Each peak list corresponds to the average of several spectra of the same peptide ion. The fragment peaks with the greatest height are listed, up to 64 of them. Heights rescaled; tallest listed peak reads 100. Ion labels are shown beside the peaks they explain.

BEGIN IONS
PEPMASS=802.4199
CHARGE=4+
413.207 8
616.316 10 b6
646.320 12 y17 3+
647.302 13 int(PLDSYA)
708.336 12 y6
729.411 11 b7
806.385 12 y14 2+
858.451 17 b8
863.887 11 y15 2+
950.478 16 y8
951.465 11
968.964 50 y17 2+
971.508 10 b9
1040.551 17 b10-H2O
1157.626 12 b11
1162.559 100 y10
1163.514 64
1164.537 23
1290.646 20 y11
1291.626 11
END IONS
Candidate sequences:
- GKTDTLLEISVLPLDSYAKPDIEANYQGR [90%]
PTMs: none | Molecular formula: C142H228N36O48 | Calculated mass: 3205.6507 Da | Matched intensity: 73% | From protein: Outer membrane protein Slp (slp, P37194) | Species: Escherichia coli

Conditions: This sample is of Escherichia coli origin. Spectra were acquired by HCD fragmentation.